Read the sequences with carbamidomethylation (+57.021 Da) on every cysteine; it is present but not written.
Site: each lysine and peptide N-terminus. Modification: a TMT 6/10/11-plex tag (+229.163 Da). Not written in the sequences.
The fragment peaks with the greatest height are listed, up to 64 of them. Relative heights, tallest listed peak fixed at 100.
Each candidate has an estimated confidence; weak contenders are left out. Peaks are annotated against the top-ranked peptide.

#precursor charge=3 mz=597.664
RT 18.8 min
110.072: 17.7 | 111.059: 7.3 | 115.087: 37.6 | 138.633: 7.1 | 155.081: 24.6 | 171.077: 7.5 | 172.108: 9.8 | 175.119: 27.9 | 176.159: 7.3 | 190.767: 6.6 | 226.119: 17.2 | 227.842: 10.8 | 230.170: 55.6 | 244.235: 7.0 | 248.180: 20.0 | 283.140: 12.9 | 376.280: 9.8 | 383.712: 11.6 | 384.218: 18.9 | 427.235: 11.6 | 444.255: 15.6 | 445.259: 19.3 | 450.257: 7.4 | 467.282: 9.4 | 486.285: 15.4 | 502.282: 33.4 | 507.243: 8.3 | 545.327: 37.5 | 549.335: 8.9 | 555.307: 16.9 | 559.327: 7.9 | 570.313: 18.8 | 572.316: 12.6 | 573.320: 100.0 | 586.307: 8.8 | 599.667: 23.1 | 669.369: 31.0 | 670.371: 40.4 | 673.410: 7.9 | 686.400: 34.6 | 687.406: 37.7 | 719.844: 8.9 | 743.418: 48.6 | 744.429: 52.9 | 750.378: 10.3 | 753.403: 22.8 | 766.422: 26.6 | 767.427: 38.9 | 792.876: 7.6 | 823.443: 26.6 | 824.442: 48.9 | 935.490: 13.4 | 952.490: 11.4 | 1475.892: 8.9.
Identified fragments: 175.119 [y1], 444.255 [y4], 572.316 [y6], 669.369 [y7], 766.422 [y8], 383.712 [y8^2], 823.443 [y9], 445.259 [b3], 502.282 [b4], 573.320 [b5], 686.400 [b6], 743.418 [b7], 427.235 [y4-NH3], 555.307 [b5-H2O], 545.327 [a5], 226.119 [int PGA], 283.140 [int GPQ], 230.170 [tag ion]
Suggested sequence: GSAGALGPQGPPGAP(ox)GVR
Posterior probability: 0.70
Close rivals: other (confidence 0.30)
Observed mass: 1789.970 Da

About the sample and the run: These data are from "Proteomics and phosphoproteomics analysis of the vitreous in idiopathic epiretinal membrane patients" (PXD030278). Taxon: Homo sapiens. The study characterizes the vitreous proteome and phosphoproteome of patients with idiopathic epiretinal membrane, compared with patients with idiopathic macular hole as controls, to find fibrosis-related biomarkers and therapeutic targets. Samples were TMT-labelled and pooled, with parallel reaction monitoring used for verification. Experimental condition: material: vitreous humor. Peptides were produced with trypsin as the protease. Mass spectrometer Orbitrap Exploris 480, fragmentation HCD.